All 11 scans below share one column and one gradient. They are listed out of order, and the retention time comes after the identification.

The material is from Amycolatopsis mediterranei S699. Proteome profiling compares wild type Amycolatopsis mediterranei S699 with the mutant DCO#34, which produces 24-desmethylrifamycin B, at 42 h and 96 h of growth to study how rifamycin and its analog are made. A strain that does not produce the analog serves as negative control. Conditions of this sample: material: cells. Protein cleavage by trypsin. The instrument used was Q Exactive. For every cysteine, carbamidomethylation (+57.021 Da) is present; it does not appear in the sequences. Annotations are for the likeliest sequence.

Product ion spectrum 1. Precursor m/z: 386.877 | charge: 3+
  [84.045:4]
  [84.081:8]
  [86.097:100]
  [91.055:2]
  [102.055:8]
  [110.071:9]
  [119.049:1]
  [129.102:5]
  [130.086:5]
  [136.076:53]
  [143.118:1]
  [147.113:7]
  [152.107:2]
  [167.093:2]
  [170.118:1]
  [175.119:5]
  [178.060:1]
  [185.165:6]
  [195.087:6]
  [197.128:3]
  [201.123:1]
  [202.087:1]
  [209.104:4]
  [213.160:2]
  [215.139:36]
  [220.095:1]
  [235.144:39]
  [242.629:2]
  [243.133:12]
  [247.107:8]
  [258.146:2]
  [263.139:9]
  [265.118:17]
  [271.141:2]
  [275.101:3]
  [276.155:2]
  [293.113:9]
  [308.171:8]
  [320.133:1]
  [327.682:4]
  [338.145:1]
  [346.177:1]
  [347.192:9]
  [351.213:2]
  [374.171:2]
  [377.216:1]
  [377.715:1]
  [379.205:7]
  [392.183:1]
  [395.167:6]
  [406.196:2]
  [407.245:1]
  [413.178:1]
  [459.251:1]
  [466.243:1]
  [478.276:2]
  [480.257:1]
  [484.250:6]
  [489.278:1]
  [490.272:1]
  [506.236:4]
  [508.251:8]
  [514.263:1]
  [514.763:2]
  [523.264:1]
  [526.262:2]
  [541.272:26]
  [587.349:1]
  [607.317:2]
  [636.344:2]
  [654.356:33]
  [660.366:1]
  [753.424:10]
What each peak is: y1 = 147.113 | y2 = 276.155 | y3 = 347.192 | y4 = 484.250 | y4(2+) = 242.629 | y5 = 541.272 | y5(2+) = 271.141 | y6 = 654.356 | y6(2+) = 327.682 | y7 = 753.424 | y7(2+) = 377.216 | y9(2+) = 523.264 | b2 = 243.133 | b3 = 406.196 | y1-H2O = 129.102 | y1-NH3 = 130.086 | y2-H2O = 258.146 | y4-H2O = 466.243 | y6-H2O = 636.344 | y9-H2O(2+) = 514.263 | a2 = 215.139 | GH-CO internal = 167.093 | VI-CO internal = 185.165 | GH internal = 195.087 | HA internal = 209.104 | VI internal = 213.160 | YV-CO internal = 235.144 | YV internal = 263.139 | EY-CO internal = 265.118 | EY-H2O internal = 275.101 | EY internal = 293.113 | IGH internal = 308.171 | HAE-H2O internal = 320.133 | HAE internal = 338.145 | EYV-H2O internal = 374.171 | IGHA internal = 379.205 | EYV internal = 392.183 | GHAE internal = 395.167 | imm E-H2O = 84.045 | imm K-NH3 = 84.081 | imm L/I = 86.097 | imm E = 102.055 | imm H = 110.071 | imm Y = 136.076
Peptide matches:
- LEYVIGHAEK [0.99]
RT: 30.7 min

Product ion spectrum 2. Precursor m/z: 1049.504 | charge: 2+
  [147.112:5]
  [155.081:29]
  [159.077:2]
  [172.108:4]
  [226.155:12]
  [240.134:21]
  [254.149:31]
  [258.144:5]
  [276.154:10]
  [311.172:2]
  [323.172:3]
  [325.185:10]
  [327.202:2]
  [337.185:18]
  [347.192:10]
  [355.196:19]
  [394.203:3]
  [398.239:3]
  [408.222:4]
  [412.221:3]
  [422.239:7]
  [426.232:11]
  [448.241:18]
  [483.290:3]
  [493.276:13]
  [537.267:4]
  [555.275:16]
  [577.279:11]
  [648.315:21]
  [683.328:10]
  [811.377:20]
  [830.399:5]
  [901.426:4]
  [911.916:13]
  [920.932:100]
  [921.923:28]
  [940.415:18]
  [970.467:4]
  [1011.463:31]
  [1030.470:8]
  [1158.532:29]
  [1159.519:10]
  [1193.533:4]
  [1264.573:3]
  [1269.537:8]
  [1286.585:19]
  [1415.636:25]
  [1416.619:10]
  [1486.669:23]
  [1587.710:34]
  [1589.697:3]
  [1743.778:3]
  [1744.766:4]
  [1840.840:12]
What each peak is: y1 = 147.112 | y2 = 276.154 | y3 = 347.192 | y4 = 448.241 | y5 = 577.279 | y6 = 648.315 | y7 = 811.377 | y8 = 940.415 | y9 = 1011.463 | y10 = 1158.532 | y11 = 1286.585 | y12 = 1415.636 | y13 = 1486.669 | y14 = 1587.710 | y16 = 1743.778 | y17 = 1840.840 | y17(2+) = 920.932 | y18(2+) = 970.467 | b2 = 159.077 | b3 = 258.144 | b4 = 355.196 | b5 = 412.221 | y17-H2O(2+) = 911.916 | b3-H2O = 240.134 | b4-H2O = 337.185 | b5-H2O = 394.203 | b6-H2O = 493.276 | a4 = 327.202 | PG internal = 155.081 | VPG internal = 254.149 | PGVTA internal = 426.232 | PGVTAE internal = 555.275 | y16 isotope = 1744.766
Peptide matches:
- ASVPGVTAEQFAEYAETAEK [0.99]
RT: 55.1 min

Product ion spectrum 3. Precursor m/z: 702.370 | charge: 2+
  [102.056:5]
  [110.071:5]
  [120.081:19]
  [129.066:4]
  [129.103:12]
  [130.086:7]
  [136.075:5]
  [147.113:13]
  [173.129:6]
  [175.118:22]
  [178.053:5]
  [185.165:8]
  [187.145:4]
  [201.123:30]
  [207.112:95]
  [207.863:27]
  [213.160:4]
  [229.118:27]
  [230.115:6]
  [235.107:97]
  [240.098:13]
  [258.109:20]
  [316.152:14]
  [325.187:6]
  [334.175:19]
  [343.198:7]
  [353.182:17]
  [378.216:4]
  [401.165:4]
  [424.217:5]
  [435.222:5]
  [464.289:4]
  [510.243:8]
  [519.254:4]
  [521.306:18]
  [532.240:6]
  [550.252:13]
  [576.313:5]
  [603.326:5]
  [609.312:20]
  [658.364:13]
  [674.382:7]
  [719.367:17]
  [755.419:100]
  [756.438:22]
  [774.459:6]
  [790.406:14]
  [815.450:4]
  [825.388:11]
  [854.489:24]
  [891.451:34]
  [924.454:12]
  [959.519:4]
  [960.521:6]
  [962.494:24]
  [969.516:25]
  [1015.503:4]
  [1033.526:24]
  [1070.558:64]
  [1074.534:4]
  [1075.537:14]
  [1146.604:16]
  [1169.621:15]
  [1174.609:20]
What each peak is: y1 = 147.113 | y4 = 464.289 | y5 = 521.306 | y6 = 658.364 | y7 = 755.419 | y7(2+) = 378.216 | y8 = 854.489 | y9 = 969.516 | y10 = 1070.558 | y11 = 1169.621 | b2 = 235.107 | b3 = 334.175 | b4 = 435.222 | b5 = 550.252 | y1-H2O = 129.103 | y1-NH3 = 130.086 | y11-H2O(2+) = 576.313 | b5-H2O = 532.240 | a2 = 207.112 | VT-CO internal = 173.129 | VT internal = 201.123 | VTD internal = 316.152 | PHGFA internal = 510.243 | PHGFAV internal = 609.312 | imm H = 110.071 | imm F = 120.081
Peptide matches:
- SFVTDVPHGFAVK [0.99]
Probably co-isolated: EQIAATASISAADR (2+), giving y1 = 175.118 | b2 = 258.109 | y5 = 519.254 | y7 = 719.367 | y8 = 790.406 | y9 = 891.451 | y10 = 962.494 | y11 = 1033.526 | y12 = 1146.604
RT: 41.6 min

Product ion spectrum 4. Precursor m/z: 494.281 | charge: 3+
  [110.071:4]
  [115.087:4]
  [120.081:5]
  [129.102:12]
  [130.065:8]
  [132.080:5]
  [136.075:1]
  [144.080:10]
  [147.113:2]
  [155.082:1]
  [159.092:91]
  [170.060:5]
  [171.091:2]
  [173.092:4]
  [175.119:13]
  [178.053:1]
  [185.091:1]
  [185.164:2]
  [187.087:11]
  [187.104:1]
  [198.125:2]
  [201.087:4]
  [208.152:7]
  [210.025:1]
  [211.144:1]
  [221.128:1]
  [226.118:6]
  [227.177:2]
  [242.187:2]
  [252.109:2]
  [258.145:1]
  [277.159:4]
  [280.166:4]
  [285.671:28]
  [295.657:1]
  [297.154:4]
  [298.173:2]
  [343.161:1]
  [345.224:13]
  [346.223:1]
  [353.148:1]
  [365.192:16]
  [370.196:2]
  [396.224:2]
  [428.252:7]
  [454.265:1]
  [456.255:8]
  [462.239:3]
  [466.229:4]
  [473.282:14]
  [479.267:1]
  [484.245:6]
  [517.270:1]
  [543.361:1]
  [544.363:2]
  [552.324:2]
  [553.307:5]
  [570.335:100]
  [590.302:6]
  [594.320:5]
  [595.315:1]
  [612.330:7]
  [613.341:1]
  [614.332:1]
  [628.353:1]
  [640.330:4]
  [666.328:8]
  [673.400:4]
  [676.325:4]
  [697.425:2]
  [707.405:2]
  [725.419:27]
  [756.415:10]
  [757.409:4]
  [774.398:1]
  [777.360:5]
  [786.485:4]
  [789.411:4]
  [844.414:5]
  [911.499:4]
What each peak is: y1 = 175.119 | y3 = 345.224 | y4 = 473.282 | y5 = 570.335 | y5(2+) = 285.671 | y6 = 756.415 | b2 = 242.187 | b4 = 428.252 | b6 = 612.330 | b7 = 725.419 | b8 = 911.499 | b8(2+) = 456.255 | y5-NH3 = 553.307 | y5-NH3(2+) = 277.159 | y6-NH3(2+) = 370.196 | b6-H2O = 594.320 | b7-H2O = 707.405 | a7 = 697.425 | PS internal = 185.091 | PQ-CO internal = 198.125 | PQ internal = 226.118 | PQA internal = 297.154 | PQAV internal = 396.224 | imm W = 159.092
Peptide matches:
- LKADPSLWPQAVR [0.99]
RT: 40.7 min

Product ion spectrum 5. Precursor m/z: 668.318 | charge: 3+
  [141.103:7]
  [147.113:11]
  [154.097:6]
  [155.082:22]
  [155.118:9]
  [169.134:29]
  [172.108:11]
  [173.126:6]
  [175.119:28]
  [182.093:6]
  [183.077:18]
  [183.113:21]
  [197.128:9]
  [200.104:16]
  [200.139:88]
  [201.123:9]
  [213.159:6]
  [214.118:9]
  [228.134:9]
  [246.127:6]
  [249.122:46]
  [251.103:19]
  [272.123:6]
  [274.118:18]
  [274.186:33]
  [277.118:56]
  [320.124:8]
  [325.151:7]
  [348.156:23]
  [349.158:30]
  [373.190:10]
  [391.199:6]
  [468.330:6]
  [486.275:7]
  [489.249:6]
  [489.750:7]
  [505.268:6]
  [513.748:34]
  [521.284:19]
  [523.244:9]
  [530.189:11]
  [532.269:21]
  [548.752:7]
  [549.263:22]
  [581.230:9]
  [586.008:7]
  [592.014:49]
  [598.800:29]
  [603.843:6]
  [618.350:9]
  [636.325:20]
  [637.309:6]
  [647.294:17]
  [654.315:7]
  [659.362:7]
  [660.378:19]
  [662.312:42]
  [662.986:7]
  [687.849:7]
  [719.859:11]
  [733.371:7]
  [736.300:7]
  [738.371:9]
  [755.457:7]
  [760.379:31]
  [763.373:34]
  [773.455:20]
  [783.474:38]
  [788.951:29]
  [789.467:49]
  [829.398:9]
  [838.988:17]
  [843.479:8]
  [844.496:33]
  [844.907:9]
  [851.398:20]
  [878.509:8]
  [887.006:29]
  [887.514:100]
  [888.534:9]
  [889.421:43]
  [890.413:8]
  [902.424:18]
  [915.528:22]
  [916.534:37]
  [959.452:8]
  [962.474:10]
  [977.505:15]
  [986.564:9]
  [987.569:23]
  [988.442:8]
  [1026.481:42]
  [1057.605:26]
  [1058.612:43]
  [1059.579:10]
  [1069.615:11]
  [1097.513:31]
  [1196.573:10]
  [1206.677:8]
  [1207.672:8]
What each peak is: y1 = 175.119 | y2 = 274.186 | y4 = 532.269 | y5 = 647.294 | y6 = 760.379 | y7 = 889.421 | y8 = 1026.481 | y8(2+) = 513.748 | y9 = 1097.513 | y9(2+) = 549.263 | y10 = 1196.573 | y10(2+) = 598.800 | y12(2+) = 719.859 | y13(2+) = 763.373 | y14(2+) = 844.907 | y15(2+) = 902.424 | b2 = 200.104 | y11-H2O(2+) = 654.315 | b2-H2O = 182.093 | b2-NH3 = 183.077 | b9-H2O = 959.452 | b10-H2O(2+) = 548.752 | a2 = 172.108 | p-H2O(3+) = 662.312
Peptide matches:
- QADYSLEVAHEIDEEVR [0.99]
RT: 45.3 min

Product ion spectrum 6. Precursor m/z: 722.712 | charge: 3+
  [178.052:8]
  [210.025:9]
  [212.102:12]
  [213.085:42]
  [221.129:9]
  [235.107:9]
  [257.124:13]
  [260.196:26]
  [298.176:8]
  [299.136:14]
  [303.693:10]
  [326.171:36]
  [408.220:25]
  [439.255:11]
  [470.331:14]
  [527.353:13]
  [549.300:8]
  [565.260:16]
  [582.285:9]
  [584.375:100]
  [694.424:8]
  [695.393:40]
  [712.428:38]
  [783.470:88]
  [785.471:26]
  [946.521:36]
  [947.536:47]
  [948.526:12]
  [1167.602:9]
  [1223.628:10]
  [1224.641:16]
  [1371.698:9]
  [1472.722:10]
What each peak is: y2 = 260.196 | y4 = 470.331 | y5 = 527.353 | y6 = 584.375 | y7 = 712.428 | y8 = 783.470 | y9 = 946.521 | y12 = 1223.628 | b3 = 257.124 | b6 = 582.285 | b6-NH3 = 565.260 | NP internal = 212.102 | PD internal = 213.085 | YA internal = 235.107 | PDI internal = 326.171 | PDII internal = 439.255
Peptide matches:
- AANPDIITFGGYYAQGGPLLK [0.99]
RT: 52.6 min

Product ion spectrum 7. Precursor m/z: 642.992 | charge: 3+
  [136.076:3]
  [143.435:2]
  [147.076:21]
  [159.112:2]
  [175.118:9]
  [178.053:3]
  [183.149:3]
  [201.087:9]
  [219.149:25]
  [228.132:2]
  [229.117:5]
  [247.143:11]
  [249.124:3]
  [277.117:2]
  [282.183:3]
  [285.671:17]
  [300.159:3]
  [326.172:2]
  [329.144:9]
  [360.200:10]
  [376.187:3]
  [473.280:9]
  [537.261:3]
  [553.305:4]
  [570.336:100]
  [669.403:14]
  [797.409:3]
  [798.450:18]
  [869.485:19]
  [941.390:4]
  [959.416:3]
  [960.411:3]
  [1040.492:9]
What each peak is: y1 = 175.118 | y3 = 360.200 | y4 = 473.280 | y5 = 570.336 | y5(2+) = 285.671 | y6 = 669.403 | y7 = 798.450 | y8 = 869.485 | b2 = 247.143 | b3 = 376.187 | b8 = 959.416 | y5-NH3 = 553.305 | a2 = 219.149 | AE internal = 201.087 | VE internal = 229.117 | EF-CO internal = 249.124 | EF internal = 277.117 | PLA internal = 282.183 | EVP internal = 326.172 | imm Y = 136.076 | b8 isotope = 960.411
Peptide matches:
- FVEFYGESVAEVPLANR [0.99]
RT: 50.4 min

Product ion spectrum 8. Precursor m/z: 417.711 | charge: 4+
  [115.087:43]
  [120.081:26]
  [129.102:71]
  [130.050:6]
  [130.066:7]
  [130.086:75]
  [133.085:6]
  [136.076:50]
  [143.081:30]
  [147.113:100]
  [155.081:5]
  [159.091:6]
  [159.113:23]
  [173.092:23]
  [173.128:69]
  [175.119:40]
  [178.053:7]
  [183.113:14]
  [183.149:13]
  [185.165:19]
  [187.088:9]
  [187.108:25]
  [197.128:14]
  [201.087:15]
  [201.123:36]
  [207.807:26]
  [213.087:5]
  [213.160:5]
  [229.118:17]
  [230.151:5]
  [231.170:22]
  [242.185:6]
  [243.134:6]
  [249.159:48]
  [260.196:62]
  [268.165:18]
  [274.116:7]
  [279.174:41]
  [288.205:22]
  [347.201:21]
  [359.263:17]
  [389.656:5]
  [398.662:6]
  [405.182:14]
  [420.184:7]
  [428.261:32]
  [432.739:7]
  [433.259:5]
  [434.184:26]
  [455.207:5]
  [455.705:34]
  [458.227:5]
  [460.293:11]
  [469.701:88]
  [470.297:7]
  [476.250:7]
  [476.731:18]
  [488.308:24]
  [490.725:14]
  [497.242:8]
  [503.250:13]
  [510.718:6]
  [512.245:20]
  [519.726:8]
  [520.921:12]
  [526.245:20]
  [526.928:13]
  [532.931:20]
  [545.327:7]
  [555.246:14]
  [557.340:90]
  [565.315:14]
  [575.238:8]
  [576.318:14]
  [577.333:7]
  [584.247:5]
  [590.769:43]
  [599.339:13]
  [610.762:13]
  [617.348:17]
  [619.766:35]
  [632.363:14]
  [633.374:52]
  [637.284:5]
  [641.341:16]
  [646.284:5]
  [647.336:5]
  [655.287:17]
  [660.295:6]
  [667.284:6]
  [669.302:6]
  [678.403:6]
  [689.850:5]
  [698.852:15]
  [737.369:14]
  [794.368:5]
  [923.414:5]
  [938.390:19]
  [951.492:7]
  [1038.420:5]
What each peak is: y1 = 147.113 | y2 = 260.196 | y3 = 359.263 | y4 = 488.308 | y5 = 617.348 | y10(2+) = 641.341 | y11(2+) = 698.852 | y13(3+) = 532.931 | b2 = 143.081 | b7(2+) = 405.182 | b8 = 938.390 | b8(2+) = 469.701 | b9(2+) = 526.245 | b10(2+) = 590.769 | b11(2+) = 655.287 | y1-H2O = 129.102 | y1-NH3 = 130.086 | y2-H2O = 242.185 | y4-H2O = 470.297 | y5-H2O = 599.339 | y11-H2O(2+) = 689.850 | b11-H2O(2+) = 646.284 | a2 = 115.087
Peptide matches:
- AAEDHREEIEEVIK [0.99]
RT: 33.3 min

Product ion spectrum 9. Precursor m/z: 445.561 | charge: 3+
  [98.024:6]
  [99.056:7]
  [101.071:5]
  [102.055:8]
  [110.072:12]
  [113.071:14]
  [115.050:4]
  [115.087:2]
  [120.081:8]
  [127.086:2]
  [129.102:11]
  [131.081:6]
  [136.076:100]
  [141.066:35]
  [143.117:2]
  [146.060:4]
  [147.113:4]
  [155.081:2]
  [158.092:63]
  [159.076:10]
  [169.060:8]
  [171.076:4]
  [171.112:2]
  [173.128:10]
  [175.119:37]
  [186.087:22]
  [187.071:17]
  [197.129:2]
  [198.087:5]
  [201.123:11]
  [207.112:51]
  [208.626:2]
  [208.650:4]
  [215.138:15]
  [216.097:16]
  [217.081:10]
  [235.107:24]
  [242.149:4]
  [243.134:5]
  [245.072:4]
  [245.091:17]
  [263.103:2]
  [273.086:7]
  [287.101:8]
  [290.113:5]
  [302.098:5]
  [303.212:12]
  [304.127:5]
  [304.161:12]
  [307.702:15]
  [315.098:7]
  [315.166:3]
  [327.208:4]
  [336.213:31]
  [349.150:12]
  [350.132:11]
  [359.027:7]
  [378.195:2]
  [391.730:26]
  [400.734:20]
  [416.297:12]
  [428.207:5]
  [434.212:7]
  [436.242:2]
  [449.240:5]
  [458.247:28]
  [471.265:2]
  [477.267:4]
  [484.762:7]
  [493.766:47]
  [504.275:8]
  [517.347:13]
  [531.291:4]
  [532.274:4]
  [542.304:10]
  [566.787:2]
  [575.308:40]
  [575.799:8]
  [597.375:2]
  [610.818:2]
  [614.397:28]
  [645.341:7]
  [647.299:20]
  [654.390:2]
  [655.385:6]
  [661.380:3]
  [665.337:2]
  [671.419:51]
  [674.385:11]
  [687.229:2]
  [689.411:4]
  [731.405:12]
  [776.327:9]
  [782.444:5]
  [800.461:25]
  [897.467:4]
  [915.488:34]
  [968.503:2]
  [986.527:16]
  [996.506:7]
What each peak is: y1 = 175.119 | y2 = 303.212 | y3 = 416.297 | y3(2+) = 208.650 | y4 = 517.347 | y5 = 614.397 | y5(2+) = 307.702 | y6 = 671.419 | y6(2+) = 336.213 | y7 = 800.461 | y7(2+) = 400.734 | y8 = 915.488 | y8(2+) = 458.247 | y9 = 986.527 | y9(2+) = 493.766 | y11(2+) = 610.818 | b2 = 186.087 | b3 = 349.150 | y5-NH3 = 597.375 | y6-NH3 = 654.390 | y6-H2O(2+) = 327.208 | y7-H2O = 782.444 | y7-H2O(2+) = 391.730 | y8-H2O(2+) = 449.240 | y9-H2O(2+) = 484.762 | y10-NH3(2+) = 566.787 | b2-NH3 = 169.060 | a2 = 158.092 | GP-CO internal = 127.086 | GP internal = 155.081 | AD-CO internal = 159.076 | AD internal = 187.071 | TL-H2O internal = 197.129 | AY-CO internal = 207.112 | TL internal = 215.138 | AY internal = 235.107 | DEG internal = 302.098 | YAD internal = 350.132 | imm E = 102.055 | imm Y = 136.076
Peptide matches:
- NAYADEGPTLKR [0.99]
RT: 27.5 min

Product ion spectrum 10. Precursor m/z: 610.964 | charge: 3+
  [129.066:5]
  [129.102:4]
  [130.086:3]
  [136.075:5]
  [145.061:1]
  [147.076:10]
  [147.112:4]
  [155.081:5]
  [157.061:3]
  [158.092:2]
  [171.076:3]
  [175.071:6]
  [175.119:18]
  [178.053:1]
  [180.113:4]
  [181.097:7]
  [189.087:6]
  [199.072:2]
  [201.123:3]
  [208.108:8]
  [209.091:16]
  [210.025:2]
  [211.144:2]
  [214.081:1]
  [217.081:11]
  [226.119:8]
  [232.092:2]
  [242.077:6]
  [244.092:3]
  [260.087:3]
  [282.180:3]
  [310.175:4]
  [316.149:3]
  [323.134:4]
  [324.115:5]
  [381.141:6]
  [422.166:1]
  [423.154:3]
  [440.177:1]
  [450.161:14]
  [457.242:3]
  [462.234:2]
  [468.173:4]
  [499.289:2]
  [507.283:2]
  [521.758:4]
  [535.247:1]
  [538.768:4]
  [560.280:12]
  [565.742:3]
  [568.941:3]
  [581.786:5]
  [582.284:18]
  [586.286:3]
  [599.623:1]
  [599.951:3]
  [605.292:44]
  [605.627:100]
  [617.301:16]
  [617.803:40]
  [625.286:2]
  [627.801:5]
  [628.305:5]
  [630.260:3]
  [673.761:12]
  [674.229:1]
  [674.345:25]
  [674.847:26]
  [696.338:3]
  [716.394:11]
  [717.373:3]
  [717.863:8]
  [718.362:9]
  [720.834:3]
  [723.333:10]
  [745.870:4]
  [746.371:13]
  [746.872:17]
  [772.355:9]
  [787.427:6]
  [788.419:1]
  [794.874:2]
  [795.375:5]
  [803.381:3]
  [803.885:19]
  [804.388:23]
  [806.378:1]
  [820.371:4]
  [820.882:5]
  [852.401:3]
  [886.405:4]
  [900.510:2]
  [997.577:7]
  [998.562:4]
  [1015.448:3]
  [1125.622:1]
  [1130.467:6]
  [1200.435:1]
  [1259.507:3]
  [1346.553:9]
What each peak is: y1 = 175.119 | y5 = 560.280 | y7 = 772.355 | y10(2+) = 581.786 | y11(2+) = 617.301 | y14(2+) = 745.870 | y15(2+) = 803.381 | b2 = 226.119 | y1-NH3 = 158.092 | y15-NH3(2+) = 794.874 | b2-H2O = 208.108 | b2-NH3 = 209.091 | b3-H2O = 323.134 | b3-NH3 = 324.115 | b4-NH3 = 381.141 | b5-NH3 = 468.173 | b9-NH3 = 886.405 | b10-NH3(2+) = 521.758 | b12-NH3(2+) = 627.801 | b16-NH3(2+) = 820.371 | p-NH3(3+) = 605.292 | DGS-H2O internal = 242.077 | DGS internal = 260.087 | b12-NH3(2+) isotope = 628.305 | y15-NH3(2+) isotope = 795.375
Peptide matches:
- QPDGSIASFRPDANAER [0.99]
RT: 35.0 min

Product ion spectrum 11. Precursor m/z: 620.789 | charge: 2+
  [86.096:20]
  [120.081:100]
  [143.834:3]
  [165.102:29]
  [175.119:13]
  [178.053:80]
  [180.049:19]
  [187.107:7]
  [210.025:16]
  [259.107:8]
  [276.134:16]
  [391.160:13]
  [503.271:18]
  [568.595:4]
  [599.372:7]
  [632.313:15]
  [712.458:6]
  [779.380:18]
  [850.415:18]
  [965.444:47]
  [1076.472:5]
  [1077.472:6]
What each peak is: y1 = 175.119 | y4 = 503.271 | y5 = 632.313 | y6 = 779.380 | y7 = 850.415 | y8 = 965.444 | b2 = 276.134 | b3 = 391.160 | y9-NH3 = 1076.472 | b2-NH3 = 259.107 | imm F = 120.081 | y9-NH3 isotope = 1077.472
Peptide matches:
- FQDAFEAAWR [0.99]
RT: 45.2 min